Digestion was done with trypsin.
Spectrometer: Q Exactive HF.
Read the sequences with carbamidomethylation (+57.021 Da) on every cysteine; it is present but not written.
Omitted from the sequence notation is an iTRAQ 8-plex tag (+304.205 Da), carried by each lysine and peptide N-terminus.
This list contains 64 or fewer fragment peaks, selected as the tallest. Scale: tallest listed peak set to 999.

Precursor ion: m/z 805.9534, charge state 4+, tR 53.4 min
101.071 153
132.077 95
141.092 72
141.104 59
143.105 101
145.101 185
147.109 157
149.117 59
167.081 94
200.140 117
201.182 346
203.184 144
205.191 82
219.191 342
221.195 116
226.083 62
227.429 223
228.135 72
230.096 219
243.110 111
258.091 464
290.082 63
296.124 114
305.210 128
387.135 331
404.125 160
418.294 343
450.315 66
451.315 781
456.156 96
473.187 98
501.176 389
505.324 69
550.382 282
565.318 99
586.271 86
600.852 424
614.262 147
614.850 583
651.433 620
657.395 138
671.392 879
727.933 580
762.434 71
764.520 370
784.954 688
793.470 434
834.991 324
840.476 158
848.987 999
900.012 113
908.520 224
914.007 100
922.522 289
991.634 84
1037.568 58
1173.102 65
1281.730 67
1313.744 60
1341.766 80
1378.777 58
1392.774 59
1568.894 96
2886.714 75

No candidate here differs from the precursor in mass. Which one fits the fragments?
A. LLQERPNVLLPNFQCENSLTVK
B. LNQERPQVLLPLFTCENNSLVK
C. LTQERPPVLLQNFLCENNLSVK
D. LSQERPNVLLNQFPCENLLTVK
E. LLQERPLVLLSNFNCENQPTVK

Answer: D
The number of matched b and y ions is 5 for A, 3 for B, 3 for C, 17 for D and 4 for E.

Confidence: 99%
Ion assignments:
101.071	imm. Q
200.140	int LN-28
228.135	int LN
230.096	int PC-28
243.110	int NQ
258.091	int PC
290.082	int CE
305.210	tag ion
387.135	int PCE
404.125	int CEN
418.294	b1
451.315	y1
501.176	int PCEN
505.324	b2
550.382	y2
565.318	b7^2
614.262	int PCENL
614.850	b8^2
651.433	y3
671.392	b9^2
727.933	b10^2
762.434	b4
764.520	y4
784.954	b11^2
840.476	b12-17^2
848.987	b12^2
914.007	b13-17^2
922.522	b13^2
991.634	y6
1037.568	y15-18^2
1341.766	b9
1568.894	b11